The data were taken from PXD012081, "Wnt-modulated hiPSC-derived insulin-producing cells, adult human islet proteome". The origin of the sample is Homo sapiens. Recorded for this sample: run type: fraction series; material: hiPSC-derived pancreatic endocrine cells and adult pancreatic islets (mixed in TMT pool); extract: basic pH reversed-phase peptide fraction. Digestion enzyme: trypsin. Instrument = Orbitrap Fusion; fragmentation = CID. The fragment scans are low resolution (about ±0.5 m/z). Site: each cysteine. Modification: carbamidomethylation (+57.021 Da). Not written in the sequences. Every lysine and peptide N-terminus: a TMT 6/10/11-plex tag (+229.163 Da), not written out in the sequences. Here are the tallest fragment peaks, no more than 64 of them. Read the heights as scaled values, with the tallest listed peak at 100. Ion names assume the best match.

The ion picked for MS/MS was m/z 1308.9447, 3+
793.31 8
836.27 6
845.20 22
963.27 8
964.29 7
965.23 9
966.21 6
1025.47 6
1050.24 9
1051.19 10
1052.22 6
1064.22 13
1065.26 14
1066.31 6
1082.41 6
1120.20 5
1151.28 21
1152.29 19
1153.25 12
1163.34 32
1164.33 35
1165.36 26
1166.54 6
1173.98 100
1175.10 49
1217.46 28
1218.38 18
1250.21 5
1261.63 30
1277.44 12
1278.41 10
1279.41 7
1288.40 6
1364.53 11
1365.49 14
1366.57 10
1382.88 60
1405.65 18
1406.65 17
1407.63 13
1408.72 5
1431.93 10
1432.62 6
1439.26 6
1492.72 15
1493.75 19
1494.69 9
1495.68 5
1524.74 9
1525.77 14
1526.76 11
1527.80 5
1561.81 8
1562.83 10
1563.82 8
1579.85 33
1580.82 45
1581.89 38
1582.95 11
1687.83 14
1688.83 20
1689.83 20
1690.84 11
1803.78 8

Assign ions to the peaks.
y6: 793.31
y8 +GL: 963.27
y9 +S: 1050.24
y13: 1364.53
y14 +C: 1524.74
y15 +Y: 1687.83
y21^2+: 1173.98
y22^2+ +S: 1217.46
b5: 836.27
b8 +EVV: 1163.34
b9 +N: 1277.44
b10 +Q: 1405.65
b11 +S: 1492.72
b12 +S: 1579.85
b12-H2O: 1561.81
b9 iso1: 1278.41
b10 iso1: 1406.65

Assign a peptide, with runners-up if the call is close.
QLSYDEVVNQSSPSNCTVYCGGVTSGLTEQLM[+15.9949]R - 0.99

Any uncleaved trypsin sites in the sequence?
Missed cleavages: none.

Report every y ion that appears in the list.
y6, y8, y9, y13, y14, y15, y21 and y22.

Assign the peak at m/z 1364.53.
The ion y13 gives the peak at m/z 1364.53; it corresponds to the last 13 residues (GGVTSGLTEQLMR), charge 1+.